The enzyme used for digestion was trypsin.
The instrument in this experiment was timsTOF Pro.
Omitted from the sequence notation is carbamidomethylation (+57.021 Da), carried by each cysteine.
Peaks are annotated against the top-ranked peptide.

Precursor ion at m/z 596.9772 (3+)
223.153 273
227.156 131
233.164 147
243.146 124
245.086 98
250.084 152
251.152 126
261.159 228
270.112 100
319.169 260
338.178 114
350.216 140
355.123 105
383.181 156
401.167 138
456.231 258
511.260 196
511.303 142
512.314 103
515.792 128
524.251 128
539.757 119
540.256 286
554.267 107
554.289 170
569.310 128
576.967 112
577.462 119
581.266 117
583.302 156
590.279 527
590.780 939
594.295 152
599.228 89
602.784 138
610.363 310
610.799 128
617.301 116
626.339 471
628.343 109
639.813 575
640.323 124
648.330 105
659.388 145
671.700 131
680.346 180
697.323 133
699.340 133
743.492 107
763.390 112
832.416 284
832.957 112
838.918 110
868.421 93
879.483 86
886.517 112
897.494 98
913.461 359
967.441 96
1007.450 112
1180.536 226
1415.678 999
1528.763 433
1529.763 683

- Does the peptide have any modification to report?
  None.

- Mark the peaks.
  233.164  a2
243.146  b2-H2O
251.152  int(LH)
261.159  b2
319.169  y3
350.216  int(LHV)
456.231  y4
511.303  b4
539.757  y10²⁺
569.310  y5
581.266  y11-H2O²⁺
590.279  y11²⁺
610.363  b5
610.799  b11²⁺
626.339  y6
639.813  y12²⁺
699.340  y13-H2O²⁺
763.390  y7
879.483  b8-H2O
897.494  b8
1415.678  y13
1528.763  y14
1529.763  y14+i

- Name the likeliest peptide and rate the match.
  1. LFLHVTGEEHGLHGSR	0.99

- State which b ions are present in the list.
  b2, b4, b5, b8 and b11.

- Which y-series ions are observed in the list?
  y3, y4, y5, y6, y7, y10, y11, y12, y13 and y14.

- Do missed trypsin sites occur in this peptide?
  No missed sites.